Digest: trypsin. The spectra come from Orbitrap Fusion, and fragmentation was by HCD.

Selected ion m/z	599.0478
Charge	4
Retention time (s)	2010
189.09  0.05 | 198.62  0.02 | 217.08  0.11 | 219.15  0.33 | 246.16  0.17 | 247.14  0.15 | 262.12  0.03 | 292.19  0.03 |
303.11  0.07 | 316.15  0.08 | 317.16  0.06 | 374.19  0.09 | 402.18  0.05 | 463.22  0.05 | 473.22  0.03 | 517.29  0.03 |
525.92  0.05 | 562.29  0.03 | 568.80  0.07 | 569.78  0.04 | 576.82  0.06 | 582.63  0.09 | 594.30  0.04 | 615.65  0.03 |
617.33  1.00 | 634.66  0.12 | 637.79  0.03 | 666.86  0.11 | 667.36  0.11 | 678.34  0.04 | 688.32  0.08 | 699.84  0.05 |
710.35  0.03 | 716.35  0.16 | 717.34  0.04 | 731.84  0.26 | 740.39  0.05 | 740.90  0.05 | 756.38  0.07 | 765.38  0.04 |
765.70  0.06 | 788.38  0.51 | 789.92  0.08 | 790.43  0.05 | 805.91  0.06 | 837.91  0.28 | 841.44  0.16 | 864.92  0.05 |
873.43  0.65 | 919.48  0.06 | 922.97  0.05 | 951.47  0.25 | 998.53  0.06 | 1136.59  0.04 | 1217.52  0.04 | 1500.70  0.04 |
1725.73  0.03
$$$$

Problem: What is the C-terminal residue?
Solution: The residue is arginine (R).

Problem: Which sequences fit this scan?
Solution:
1) VFGGMGVAVLSTSHGLM(ox)TDRDAR	99%

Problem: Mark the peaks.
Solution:
189.09 int. ST
217.08 int. TD
219.15 a(2)
246.16 y(2)
247.14 b(2)
262.12 int. FGG
303.11 int. GGMG
517.29 y(4)
525.92 y(14)(3+)
582.63 y(16)(3+)
615.65 y(17)(3+)
634.66 y(18)(3+)
637.79 y(11)(2+)
678.34 b(20)(3+)
688.32 y(12)(2+)
699.84 y(13)-CH4SO(2+)
716.35 y(21)(3+)
731.84 y(13)(2+)
756.38 y(14)-CH4SO(2+)
765.38 y(22)(3+)
788.38 y(14)(2+)
805.91 y(15)-CH4SO(2+)
837.91 y(15)(2+)
841.44 y(16)-CH4SO(2+)
864.92 y(16)-NH3(2+)
873.43 y(16)(2+)
919.48 y(18)-CH4SO(2+)
922.97 y(17)(2+)
951.47 y(18)(2+)